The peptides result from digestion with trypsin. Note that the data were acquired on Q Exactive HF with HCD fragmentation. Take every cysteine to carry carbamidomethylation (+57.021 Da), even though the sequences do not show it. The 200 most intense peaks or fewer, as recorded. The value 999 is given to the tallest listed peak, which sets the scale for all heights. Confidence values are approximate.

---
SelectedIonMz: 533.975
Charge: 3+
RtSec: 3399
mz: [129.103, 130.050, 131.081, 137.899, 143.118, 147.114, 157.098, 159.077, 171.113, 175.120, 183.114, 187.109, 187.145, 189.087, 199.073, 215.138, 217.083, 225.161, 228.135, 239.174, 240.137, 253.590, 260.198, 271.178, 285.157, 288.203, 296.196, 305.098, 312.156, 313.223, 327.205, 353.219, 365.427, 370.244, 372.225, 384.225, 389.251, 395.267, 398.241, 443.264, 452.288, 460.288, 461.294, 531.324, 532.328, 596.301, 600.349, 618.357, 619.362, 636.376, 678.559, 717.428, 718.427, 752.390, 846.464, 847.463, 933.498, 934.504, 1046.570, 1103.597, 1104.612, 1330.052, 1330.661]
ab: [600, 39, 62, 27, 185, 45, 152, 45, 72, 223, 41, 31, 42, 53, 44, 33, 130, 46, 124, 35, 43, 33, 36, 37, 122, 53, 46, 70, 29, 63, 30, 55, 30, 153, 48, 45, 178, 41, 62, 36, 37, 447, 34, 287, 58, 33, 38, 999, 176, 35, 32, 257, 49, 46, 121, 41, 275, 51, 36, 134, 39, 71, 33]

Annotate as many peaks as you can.
- y1 +R, 175.120
- y2 +I, 288.203
- y3 +T, 389.251
- y4 +A, 460.288
- y5 +A, 531.324
- y6 +S, 618.357
- y7 +V, 717.428
- y8 +E, 846.464
- y9 +S, 933.498
- y10 +L, 1046.570
- y11 +G, 1103.597
- b2 +GV, 157.098
- b4 +IG, 327.205
- b5 +G, 384.225
- y2-NH3, 271.178
- y3-NH3, 372.225
- y4-NH3, 443.264
- y6-H2O, 600.349
- a2, 129.103
- int SA-CO, 131.081
- int IG-CO, 143.118
- int SA, 159.077
- int IG, 171.113
- int VS, 187.109
- int TI-CO, 187.145
- int SE-CO, 189.087
- int SE-H2O, 199.073
- int TI, 215.138
- int SE, 217.083
- int IGG, 228.135
- int GGIG, 285.157
- y4 isotope, 461.294
- y5 isotope, 532.328
- y6 isotope, 619.362
- y7 isotope, 718.427
- y8 isotope, 847.463
- y9 isotope, 934.504

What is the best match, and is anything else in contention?
1. GVIGGIGLSEVSAATIR: very strong, 99%

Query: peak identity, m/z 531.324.
What appears at m/z 531.324 is y5, namely the last 5 residues (AATIR), charge 1+.

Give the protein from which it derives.
NADP-dependent oxidoreductase domain-containing protein (SMACR_00518, A0A8S9A5I5), residues 145 to 161; the same sequence is also encoded elsewhere (other genes: 1).

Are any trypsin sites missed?
No, none.

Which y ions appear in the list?
y1, y2, y3, y4, y5, y6, y7, y8, y9, y10 and y11.